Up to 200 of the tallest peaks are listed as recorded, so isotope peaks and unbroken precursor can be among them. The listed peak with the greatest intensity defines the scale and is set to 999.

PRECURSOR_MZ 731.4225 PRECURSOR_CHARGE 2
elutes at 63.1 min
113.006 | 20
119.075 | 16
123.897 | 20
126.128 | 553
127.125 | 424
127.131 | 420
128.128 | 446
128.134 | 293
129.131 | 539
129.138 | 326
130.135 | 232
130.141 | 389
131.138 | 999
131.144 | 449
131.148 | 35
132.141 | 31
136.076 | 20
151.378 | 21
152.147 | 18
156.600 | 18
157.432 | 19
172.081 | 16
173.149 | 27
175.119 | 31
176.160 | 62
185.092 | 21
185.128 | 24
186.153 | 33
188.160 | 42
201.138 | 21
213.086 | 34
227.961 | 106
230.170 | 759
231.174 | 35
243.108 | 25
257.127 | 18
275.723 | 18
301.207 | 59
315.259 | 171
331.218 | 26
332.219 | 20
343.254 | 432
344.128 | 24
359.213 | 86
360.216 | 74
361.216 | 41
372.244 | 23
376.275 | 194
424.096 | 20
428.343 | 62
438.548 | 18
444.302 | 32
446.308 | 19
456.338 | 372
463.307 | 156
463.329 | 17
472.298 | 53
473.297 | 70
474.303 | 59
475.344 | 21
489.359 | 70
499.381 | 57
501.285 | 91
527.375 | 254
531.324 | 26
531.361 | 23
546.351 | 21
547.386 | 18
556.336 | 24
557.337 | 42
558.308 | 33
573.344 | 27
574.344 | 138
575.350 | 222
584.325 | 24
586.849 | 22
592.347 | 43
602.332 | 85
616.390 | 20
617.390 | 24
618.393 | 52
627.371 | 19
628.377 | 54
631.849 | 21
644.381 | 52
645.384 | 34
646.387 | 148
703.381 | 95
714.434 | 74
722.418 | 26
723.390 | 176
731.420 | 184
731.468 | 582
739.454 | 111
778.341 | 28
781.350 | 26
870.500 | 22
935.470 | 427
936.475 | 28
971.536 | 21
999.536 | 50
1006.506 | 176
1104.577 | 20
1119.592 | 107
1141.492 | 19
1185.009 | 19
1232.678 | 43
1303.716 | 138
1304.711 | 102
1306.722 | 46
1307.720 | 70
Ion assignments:
  376.275 y1
  463.307 y2
  592.347 y3
  723.390 y4
  935.470 y6
  1006.506 y7
  1119.592 y8
  343.254 b1
  456.338 b2
  527.375 b3
  739.454 b5
  870.500 b6
  999.536 b7
  574.344 y3-H2O
  315.259 a1
  428.343 a2
  499.381 a3
  971.536 a7
  722.418 precursor-H2O(2+)
  731.420 precursor(2+)
  185.092 PD-CO internal
  185.128 LA internal
  213.086 PD internal
  344.128 PDM internal
  230.170 cleaved tag
  126.128 reporter
  127.125 reporter
  127.131 reporter
  128.128 reporter
  128.134 reporter
  129.131 reporter
  129.138 reporter
  130.135 reporter
  130.141 reporter
  131.138 reporter
  131.144 reporter
  131.148 reporter
  132.141 reporter isotope
  231.174 cleaved tag isotope
  936.475 y6 isotope
Putative peptide: [TMT6plex]-LLAPDMESK[TMT6plex] (prob. 99%)
Mods: a TMT 6/10/11-plex tag on the N-terminus and a TMT 6/10/11-plex tag on K9 | Formula: C59[13C]8H114N12[15N]2O19S | Mass error: -0.7 ppm | Explained intensity: 72% | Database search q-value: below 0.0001 | Species: Drosophila melanogaster | Order not fixed by the main ion series: P4-D5

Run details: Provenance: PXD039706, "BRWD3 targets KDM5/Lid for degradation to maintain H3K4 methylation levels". Organism: Drosophila melanogaster. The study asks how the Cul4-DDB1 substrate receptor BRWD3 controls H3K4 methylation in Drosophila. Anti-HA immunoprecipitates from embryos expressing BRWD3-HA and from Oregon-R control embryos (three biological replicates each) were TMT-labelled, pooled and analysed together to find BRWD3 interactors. Sample details: material: embryos; time: 18-24 h after egg laying; extract: anti-HA immunoprecipitation; mixed conditions: BRWD3-HA IP and Oregon-R control IP, 3 replicates each. Proteins were digested with trypsin. MS2 spectra: HCD, acquired on Orbitrap Fusion.